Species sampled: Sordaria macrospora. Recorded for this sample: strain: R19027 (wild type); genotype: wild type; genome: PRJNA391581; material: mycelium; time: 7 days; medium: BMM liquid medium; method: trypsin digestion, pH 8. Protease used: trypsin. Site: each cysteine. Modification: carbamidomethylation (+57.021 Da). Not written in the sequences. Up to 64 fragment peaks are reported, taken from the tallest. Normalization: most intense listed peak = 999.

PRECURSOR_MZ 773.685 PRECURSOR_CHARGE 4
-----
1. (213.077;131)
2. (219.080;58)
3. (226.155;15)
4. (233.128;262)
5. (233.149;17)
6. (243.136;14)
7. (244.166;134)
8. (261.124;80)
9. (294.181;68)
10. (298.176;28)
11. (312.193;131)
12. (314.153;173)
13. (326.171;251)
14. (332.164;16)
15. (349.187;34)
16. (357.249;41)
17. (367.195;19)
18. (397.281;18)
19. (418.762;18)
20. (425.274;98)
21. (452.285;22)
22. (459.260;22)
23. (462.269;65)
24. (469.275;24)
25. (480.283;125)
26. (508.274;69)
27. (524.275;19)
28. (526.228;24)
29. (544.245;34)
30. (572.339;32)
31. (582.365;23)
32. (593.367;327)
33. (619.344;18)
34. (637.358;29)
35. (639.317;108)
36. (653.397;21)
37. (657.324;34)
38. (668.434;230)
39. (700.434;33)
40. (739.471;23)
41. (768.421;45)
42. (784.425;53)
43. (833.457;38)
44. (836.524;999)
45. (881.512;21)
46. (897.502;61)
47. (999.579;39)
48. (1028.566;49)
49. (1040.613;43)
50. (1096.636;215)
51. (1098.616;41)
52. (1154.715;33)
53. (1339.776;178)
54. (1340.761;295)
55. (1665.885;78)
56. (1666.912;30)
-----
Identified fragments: y2 244.166, y3 357.249, y6 668.434, y7 739.471, y8 836.524, y8^2+ 418.762, y9 999.579, y10 1096.636, y15^2+ 784.425, b2 219.080, b3 332.164, b5 544.245, b6 657.324, y2-18 226.155, b3-18 314.153, b5-18 526.228, b6-18 639.317, internal PY-28 233.128, internal PY 261.124, internal IPT-18 294.181, internal SIP 298.176, internal IPT 312.193, internal IPD 326.171, internal PAPT 367.195, internal IPTL 425.274, internal PTLF 459.260, internal PAPTI 480.283, internal PDIPT 524.275, internal PTLFL 572.339, internal PAPTII 593.367, internal PDIPTL 637.358, internal PTLFLK 700.434
Candidate: MSIPDIPTLFLKPATALADPYPAPTIIPK
Match probability: 0.90
Alternative assignments: none found
Mods: none
Calculated monoisotopic mass: 3090.7079 Da
Explained intensity: 73%
Cleavages seen: 12 of 28
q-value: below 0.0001
From protein: Fumarylacetoacetase-like C-terminal domain-containing protein (SMACR_01852, A0A8S9A0D3)
Protein positions: 94-122
Precursor neutral mass: 3090.711 Da
Residues the ladder does not order: M1-S2, P4-D5, P7-A14, T15-D19, P24-I26, P28-K29